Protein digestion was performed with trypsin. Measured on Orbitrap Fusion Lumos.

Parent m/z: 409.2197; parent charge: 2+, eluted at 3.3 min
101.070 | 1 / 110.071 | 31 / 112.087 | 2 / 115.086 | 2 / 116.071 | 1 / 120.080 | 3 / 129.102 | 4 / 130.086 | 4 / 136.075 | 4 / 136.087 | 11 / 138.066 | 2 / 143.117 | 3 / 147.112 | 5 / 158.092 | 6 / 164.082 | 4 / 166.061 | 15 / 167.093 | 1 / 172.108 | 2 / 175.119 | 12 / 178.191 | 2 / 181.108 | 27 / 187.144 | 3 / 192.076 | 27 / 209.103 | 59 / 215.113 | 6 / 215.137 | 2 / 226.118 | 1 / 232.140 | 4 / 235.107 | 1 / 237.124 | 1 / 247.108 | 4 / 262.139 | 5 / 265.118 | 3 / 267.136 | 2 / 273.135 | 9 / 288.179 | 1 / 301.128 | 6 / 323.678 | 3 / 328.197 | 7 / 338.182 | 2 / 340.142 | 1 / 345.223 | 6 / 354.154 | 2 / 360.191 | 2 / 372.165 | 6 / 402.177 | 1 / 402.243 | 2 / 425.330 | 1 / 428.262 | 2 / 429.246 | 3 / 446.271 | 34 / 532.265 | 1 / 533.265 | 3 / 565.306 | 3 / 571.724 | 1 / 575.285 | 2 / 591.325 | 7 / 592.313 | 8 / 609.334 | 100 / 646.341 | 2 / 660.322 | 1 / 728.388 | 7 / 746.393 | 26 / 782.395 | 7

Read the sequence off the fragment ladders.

Precursor: m/z 409.2197; charge: 2+; neutral mass: 816.425 Da.

y ladder, starting at 19.018 for water plus a proton, read from the C-terminus:
y1 175.119: +156.101 = R
y2 232.140: +57.021 = G
y3 345.223: +113.083 = L/I
y4 446.271: +101.048 = T
y5 609.334: +163.063 = Y
y6 746.393: +137.059 = H
Whole peptide (MH+) minus the last y ion: 71.04 = A

b ions in order from the N-terminus, measured from a proton (1.007):
b2 209.103: +208.096 = perhaps A + H (order unknown)
b3 372.165: +163.062 = Y

Assigned peptide AHYTLGR, theoretical mass 816.424 Da. The steps do not tell L from I, so the letters chosen there are not shown by the ladders.

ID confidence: almost certain
Fragment ions:
y1: 175.12
y2: 232.14
y3: 345.22
y4: 446.27
y5: 609.33
y6: 746.39
b2: 209.10
b3: 372.17
y1-17: 158.09
y2-17: 215.11
y3-17: 328.20
y4-18: 428.26
y4-17: 429.25
y5-18: 591.33
y5-17: 592.31
y6-18: 728.39
b3-18: 354.15
a2: 181.11
internal TL-28: 187.14
internal TL: 215.14
internal YT-28: 237.12
internal YT-18: 247.11
internal YT: 265.12
internal HY-28: 273.14
internal HY: 301.13
internal HYT: 402.18
imm(H): 110.07
imm(R-17): 112.09
imm(Y): 136.08